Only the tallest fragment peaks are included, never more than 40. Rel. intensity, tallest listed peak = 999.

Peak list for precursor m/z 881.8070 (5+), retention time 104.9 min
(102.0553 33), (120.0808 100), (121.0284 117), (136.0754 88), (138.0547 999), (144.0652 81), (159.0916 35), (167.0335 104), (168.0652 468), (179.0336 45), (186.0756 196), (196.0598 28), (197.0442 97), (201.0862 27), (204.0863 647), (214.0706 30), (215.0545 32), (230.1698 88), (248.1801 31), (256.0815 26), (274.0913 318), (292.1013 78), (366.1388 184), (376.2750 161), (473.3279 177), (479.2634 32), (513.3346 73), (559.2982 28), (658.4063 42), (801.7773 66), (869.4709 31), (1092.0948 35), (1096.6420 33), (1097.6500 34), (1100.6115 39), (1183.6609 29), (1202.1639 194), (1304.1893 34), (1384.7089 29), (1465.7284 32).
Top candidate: no peptide assigned

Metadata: The sample material stems from Bos taurus. The proteins had been digested by trypsin. These spectra were measured on Q Exactive Plus.